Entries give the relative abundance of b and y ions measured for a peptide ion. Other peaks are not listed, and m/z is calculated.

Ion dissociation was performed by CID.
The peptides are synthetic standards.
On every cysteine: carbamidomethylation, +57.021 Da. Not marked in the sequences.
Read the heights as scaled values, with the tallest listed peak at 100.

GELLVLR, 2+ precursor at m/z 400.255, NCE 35
175.119 <10> <y1>
187.071 <45> <b2>
288.203 <31> <y2>
300.155 <58> <b3>
307.223 <33> <y5++>
371.745 <4> <y6++>
387.271 <89> <y3>
413.239 <43> <b4>
500.355 <92> <y4>
512.308 <26> <b5>
613.440 <100> <y5>
625.392 <12> <b6>

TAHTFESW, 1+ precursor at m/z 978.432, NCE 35
292.129 <3> <y2>
310.151 <10> <b3>
411.199 <18> <b4>
421.172 <1> <y3>
558.267 <26> <b5>
568.240 <5> <y4>
669.288 <57> <y5>
687.310 <92> <b6>
774.342 <92> <b7>
806.347 <100> <y6>
877.384 <7> <y7>

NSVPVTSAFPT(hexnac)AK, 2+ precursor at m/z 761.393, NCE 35
301.151 <39> <b3>
398.203 <1> <b4>
598.320 <1> <b6>
611.322 <43> <y10++>
660.856 <17> <y11++>
903.457 <9> <b9>
1025.515 <3> <y8>
1221.636 <100> <y10>
1320.705 <14> <y11>

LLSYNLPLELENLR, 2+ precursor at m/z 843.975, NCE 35
402.246 <3> <y3>
531.289 <6> <y4>
591.314 <5> <b5>
644.373 <8> <y5>
687.375 <14> <y11++>
704.398 <13> <b6>
730.891 <7> <y12++>
773.415 <4> <y6>
886.499 <2> <y7>
914.535 <1> <b8>
983.552 <100> <y8>
1043.577 <2> <b9>
1096.636 <14> <y9>
1156.661 <2> <b10>
1210.679 <11> <y10>
1285.704 <1> <b11>
1373.742 <2> <y11>
1460.774 <4> <y12>
1512.831 <1> <b13>

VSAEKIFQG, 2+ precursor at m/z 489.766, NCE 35
187.108 <35> <b2>
204.098 <8> <y2>
258.145 <4> <b3>
314.687 <2> <b6++>
351.166 <19> <y3>
361.198 <1> <y6++>
387.187 <15> <b4>
388.221 <12> <b7++>
396.716 <22> <y7++>
440.232 <8> <y8++>
452.250 <100> <b8++>
464.250 <8> <y4>
515.282 <9> <b5>
592.345 <16> <y5>
628.366 <22> <b6>
721.388 <20> <y6>
775.435 <47> <b7>
792.425 <87> <y7>
879.457 <21> <y8>